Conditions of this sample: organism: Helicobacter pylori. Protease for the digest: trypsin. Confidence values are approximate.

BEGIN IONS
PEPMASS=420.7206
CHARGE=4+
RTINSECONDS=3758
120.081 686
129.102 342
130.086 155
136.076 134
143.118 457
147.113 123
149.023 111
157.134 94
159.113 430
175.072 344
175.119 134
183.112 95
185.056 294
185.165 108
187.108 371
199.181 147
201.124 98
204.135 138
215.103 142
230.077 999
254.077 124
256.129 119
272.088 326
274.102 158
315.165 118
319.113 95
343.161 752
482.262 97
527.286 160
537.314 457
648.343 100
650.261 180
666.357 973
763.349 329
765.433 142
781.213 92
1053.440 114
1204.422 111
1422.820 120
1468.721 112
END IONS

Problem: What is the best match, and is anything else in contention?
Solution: DNLIAVDSSVESFRK (0.99)

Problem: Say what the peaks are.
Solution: 120.081: imm(F) | 129.102: y1-H2O | 130.086: y1-NH3 | 147.113: y1 | 159.113: internal-SV-CO | 175.072: internal-SS | 187.108: internal-SV | 215.103: internal-VD | 230.077: b2 | 315.165: a3 | 343.161: b3 | 527.286: b5 | 537.314: y4 | 648.343: y5-H2O | 666.357: y5 | 765.433: y6